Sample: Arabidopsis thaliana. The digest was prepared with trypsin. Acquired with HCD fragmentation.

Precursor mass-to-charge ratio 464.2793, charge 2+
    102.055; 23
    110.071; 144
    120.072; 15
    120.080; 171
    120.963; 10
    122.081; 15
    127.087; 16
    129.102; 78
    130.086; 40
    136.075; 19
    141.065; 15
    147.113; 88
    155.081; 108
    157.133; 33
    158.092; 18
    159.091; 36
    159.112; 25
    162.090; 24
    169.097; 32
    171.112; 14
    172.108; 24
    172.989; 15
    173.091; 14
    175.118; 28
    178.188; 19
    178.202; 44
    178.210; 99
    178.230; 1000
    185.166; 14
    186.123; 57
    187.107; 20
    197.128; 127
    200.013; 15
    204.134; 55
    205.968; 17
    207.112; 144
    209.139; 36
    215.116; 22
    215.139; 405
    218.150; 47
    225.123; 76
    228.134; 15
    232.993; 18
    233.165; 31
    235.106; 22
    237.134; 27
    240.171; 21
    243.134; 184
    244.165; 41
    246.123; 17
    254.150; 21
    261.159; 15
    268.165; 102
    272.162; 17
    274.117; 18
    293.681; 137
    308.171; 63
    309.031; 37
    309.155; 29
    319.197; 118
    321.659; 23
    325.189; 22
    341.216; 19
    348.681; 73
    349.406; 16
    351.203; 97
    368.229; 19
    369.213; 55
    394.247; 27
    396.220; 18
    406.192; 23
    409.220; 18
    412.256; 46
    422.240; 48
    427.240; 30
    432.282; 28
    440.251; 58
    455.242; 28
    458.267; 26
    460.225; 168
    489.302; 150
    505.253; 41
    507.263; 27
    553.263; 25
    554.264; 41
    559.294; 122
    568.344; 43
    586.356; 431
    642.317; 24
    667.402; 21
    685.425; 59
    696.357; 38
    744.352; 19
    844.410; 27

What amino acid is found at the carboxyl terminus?
Lysine (K).

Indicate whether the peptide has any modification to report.
Modifications to report: none.

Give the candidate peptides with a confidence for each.
ELVPGLTAK
Match probability: 99%
Competing matches: none found

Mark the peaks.
586.356 [y6]; 215.139 [a2]; 243.134 [b2]; 489.302 [y5]; 293.681 [y6++]; 319.197 [y3]; 268.165 [internal PGL]; 147.113 [y1]; 129.102 [y1-H2O]; 225.123 [b2-H2O]; 685.425 [y7]; 440.251 [internal PGLTA]; 369.213 [internal PGLT]; 218.150 [y2]; 568.344 [y6-H2O]; 130.086 [y1-NH3]; 432.282 [y4]; 102.055 [a1]; 254.150 [internal VPG]; 272.162 [internal GLT]

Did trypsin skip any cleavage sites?
None.

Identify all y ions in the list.
y1, y2, y3, y4, y5, y6 and y7.

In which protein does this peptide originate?
DNA topoisomerase 1 alpha (TOP1A, P30181), residues 725 to 733; it is shared, with other genes numbering 5.

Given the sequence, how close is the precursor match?
The calculated m/z comes out at 464.2791, for an error of +0.4 ppm.